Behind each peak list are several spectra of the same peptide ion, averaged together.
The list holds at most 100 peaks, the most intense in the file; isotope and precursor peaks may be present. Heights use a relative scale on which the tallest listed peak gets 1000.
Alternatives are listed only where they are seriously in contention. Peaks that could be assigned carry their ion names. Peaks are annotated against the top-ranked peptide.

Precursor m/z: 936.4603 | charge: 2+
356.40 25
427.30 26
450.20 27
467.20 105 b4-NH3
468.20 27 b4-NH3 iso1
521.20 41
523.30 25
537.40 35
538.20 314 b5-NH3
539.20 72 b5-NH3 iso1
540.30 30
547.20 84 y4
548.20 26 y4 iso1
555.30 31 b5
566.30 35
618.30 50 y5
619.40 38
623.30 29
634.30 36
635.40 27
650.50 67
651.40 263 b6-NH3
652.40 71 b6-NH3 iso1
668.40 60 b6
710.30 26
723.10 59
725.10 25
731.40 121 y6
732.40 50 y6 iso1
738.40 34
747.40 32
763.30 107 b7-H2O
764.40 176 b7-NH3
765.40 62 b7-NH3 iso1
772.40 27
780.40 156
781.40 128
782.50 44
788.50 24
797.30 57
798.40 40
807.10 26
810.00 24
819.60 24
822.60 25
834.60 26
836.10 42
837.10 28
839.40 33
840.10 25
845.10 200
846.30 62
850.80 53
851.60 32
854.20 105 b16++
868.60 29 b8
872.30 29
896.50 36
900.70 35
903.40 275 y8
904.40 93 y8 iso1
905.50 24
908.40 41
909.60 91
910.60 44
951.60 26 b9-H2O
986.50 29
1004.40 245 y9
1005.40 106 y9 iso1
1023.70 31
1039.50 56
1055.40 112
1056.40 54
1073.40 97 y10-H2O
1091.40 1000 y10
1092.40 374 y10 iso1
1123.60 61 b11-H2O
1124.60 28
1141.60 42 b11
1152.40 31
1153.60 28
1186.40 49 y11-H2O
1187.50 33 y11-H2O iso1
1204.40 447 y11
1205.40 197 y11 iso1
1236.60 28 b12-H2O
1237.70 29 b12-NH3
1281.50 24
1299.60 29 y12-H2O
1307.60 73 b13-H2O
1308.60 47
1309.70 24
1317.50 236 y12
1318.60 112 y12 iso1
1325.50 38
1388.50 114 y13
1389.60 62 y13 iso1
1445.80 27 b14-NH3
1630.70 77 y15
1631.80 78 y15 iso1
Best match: QINQALLSTGDLAHDEF, probability 99%
PTMs: none
Bond coverage: 11 of 16
Protein's organism: Escherichia coli
Residues the ladder does not order: Q1-I2, N3-Q4, G10-D11, H14-E16

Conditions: The sample under study is from Escherichia coli. The fragmentation method was CID. Fragment m/z values are accurate only to about 0.5.